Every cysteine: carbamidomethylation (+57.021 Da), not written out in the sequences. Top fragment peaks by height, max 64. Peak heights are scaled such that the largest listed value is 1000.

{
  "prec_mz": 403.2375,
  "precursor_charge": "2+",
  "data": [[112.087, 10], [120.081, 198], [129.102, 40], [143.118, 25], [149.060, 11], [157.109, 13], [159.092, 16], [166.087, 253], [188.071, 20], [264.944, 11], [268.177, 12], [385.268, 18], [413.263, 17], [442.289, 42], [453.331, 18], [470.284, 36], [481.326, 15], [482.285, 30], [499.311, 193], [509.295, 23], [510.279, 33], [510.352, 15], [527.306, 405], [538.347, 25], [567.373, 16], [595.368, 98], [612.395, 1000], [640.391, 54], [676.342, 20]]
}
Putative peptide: RKGAGGIF (prob. 98%)
Modifications: none | Chemical formula: C36H60N12O9 | Intensity explained: 86% | Bond coverage: 4 of 7 | Protein's organism: Caenorhabditis elegans | Observed mass: 804.460 Da | Order not shown by the fragments: R1-A4
Fragment assignments: 112.087 -> imm R-NH3 | 120.081 -> imm F | 166.087 -> y1 | 268.177 -> b2-NH3 | 385.268 -> a4 | 413.263 -> b4 | 442.289 -> a5 | 470.284 -> b5 | 499.311 -> a6 | 509.295 -> b6-H2O | 510.279 -> b6-NH3 | 527.306 -> b6 | 612.395 -> a7 | 640.391 -> b7

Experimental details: organism=Caenorhabditis elegans. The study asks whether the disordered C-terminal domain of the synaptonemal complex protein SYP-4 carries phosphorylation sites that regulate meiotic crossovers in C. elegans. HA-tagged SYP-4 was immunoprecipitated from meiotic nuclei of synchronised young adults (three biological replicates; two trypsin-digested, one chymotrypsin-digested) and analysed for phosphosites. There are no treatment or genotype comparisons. Experimental condition: strain: syp-4::ha(ie29); gfp::cosa-1(meIs8); genotype: HA-tagged SYP-4, GFP-tagged COSA-1; material: meiotic nuclei from germline; time: young adult (48 hours after L1); medium: peptone-enriched nematode growth medium with E. coli OP50; treatment: bait: anti-HA antibody (SYP-4::HA); extract: anti-HA immunoprecipitation, in-gel digestion. Digestion was done with chymotrypsin.